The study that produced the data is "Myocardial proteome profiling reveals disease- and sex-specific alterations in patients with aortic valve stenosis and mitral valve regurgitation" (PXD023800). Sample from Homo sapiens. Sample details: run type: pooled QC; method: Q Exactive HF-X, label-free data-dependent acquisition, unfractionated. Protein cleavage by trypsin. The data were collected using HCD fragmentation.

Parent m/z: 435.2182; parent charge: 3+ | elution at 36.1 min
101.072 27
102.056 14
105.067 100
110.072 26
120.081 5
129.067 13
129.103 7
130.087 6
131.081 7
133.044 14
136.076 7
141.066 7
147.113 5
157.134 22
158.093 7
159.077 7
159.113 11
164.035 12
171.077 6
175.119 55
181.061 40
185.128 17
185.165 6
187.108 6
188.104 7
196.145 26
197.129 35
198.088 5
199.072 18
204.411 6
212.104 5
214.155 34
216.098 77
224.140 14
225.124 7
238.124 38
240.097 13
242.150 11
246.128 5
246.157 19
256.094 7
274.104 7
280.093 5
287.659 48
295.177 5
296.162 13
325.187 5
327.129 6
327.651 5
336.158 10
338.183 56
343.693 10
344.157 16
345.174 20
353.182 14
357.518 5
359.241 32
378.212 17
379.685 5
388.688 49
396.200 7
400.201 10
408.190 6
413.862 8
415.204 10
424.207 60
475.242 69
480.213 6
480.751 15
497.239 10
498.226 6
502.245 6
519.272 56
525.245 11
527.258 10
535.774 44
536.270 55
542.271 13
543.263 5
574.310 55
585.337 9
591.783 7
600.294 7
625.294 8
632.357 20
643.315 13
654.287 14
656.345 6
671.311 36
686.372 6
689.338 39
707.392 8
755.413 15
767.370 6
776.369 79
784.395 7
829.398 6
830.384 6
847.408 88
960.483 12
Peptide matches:
1. SQQLASDVHYR | 99%
Mods: none
Formula: C55H86N18O19
Monoisotopic mass: 1302.6317 Da
Precursor mass error: +0.8 ppm
Share of listed intensity explained: 59%
Bond coverage: 9 of 10
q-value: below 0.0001
Source protein: Nebulin-related-anchoring protein (NRAP, Q86VF7)
Location: 1615-1625
Observed mass: 1302.633 Da
Order not shown by the fragments: S1-Q2
Fragment assignments:
Imm-Q: 101.072
Imm-H: 110.072
int(AS-CO): 131.081
Imm-Y: 136.076
int(AS-H2O): 141.066
int(LA-CO): 157.134
y1-NH3: 158.093
int(AS): 159.077
y1: 175.119
int(LA): 185.128
a2: 188.104
b2-H2O: 198.088
b2-NH3: 199.072
int(QL-CO): 214.155
b2: 216.098
y3^2: 238.124
int(QL): 242.150
int(ASD-H2O): 256.094
int(ASD): 274.104
y4^2: 287.659
b3-NH3: 327.129
y2: 338.183
b3: 344.157
y5^2: 345.174
y6-H2O^2: 379.685
y6^2: 388.688
int(VHY): 400.201
y7-H2O^2: 415.204
y7^2: 424.207
y3: 475.242
y8^2: 480.751
y9-H2O^2: 535.774
y9-NH3^2: 536.270
y4: 574.310
y10-NH3^2: 600.294
y5: 689.338
y6: 776.369
b8: 829.398
y7-NH3: 830.384
y7: 847.408
y8: 960.483